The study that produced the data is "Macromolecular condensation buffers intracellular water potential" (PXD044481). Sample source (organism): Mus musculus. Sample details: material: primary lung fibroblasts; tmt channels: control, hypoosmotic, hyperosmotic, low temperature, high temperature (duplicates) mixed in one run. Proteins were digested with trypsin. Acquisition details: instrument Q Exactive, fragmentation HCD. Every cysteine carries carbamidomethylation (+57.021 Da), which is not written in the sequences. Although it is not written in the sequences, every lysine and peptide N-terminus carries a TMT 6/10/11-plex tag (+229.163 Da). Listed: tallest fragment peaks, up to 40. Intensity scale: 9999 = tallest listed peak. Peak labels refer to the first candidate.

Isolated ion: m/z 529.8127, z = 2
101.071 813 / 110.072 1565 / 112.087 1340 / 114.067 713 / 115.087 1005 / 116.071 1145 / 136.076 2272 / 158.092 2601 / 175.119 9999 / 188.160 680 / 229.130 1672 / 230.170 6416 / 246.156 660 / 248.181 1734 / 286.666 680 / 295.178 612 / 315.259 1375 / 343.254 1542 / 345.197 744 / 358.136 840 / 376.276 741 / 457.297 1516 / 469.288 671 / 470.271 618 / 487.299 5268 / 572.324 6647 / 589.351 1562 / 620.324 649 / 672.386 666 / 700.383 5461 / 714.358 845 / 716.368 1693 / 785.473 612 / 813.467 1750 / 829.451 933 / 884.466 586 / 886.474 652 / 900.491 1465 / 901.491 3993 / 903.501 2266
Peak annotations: 175.119 = y1, 246.156 = y2, 487.299 = y4, 716.368 = y6, 343.254 = b1, 457.297 = b2, 572.324 = b3, 700.383 = b4, 813.467 = b5, 158.092 = y1-NH3, 229.130 = y2-NH3, 469.288 = y4-H2O, 470.271 = y4-NH3, 315.259 = a1, 672.386 = a4, 785.473 = a5, 358.136 = internal-NDQ, 101.071 = imm(Q), 112.087 = imm(R-NH3), 230.170 = tag ion
Possible identities:
#1 INDQLAR (confidence 99%)
Mods: only the fixed ones
Monoisotopic mass: 1057.6083 Da
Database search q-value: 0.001
From protein: m7GpppN-mRNA hydrolase (Dcp2, Q9CYC6)
Species: Mus musculus
Neutral mass: 1057.611 Da
Residues whose order the peaks leave open: none